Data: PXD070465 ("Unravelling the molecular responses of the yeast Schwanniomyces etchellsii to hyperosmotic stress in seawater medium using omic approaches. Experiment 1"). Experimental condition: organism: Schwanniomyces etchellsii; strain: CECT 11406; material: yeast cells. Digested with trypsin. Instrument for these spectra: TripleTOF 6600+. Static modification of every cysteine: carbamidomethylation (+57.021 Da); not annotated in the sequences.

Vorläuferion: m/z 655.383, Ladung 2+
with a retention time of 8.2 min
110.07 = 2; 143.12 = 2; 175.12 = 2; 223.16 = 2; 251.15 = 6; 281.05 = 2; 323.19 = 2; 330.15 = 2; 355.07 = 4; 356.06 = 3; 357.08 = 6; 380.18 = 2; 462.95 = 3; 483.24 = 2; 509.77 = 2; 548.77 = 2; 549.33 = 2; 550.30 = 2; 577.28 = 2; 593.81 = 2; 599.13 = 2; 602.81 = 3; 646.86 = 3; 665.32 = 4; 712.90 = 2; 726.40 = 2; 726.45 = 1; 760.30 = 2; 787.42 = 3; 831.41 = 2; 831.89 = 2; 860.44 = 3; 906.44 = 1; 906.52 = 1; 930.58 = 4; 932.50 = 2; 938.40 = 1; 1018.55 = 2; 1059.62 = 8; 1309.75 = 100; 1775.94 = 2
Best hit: HLEGIDKITKR
Assignment confidence: confident, 99%
Mods: none
Elemental formula: C57H100N18O17
Stretches of unproven order: H1-L2, G4-I5, K7-K10
Interpreted peaks:
110.07 → H immonium
175.12 → y1
223.16 → a2
251.15 → b2
550.30 → b5
646.86 → precursor-NH3²⁺
665.32 → b6
930.58 → y8
1059.62 → y9
1309.75 → precursor